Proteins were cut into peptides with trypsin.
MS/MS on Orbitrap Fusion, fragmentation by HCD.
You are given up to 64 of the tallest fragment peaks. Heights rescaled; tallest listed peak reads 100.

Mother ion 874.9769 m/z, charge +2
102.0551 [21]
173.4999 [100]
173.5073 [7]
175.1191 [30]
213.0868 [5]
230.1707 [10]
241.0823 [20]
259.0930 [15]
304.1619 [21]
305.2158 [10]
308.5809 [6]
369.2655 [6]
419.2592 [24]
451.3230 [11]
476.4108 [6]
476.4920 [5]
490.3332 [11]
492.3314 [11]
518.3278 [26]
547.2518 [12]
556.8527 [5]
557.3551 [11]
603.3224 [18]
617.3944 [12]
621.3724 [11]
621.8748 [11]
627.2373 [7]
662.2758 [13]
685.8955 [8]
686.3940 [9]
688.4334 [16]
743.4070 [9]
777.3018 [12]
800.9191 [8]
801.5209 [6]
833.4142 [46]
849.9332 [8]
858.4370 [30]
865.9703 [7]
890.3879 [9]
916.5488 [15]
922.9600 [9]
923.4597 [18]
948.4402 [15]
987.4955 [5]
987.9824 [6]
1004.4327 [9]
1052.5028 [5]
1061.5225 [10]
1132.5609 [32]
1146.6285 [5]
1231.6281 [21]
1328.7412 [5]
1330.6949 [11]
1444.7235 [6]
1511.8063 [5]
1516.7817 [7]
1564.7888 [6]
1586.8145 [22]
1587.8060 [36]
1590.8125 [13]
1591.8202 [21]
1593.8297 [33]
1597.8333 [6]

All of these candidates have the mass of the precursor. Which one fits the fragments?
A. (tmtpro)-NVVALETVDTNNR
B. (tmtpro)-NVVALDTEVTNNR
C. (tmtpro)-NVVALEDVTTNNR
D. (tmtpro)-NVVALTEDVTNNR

(B)

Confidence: 99%
Marked peaks: {"immonium E": 102.0551, "y1+": 175.1191, "whole tag": 305.2158, "b1+": 419.2592, "a2+": 490.3332, "b2+": 518.3278, "y5+": 603.3224, "b3+": 617.3944, "b4+": 688.4334, "b5+": 801.5209, "y7+": 833.4142, "p-H2O++": 865.9703, "b6+": 916.5488, "y8+": 948.4402, "y9+": 1061.5225, "y10+": 1132.5609, "b8+": 1146.6285, "y11+": 1231.6281, "b10-H2O+": 1328.7412, "y12+": 1330.6949}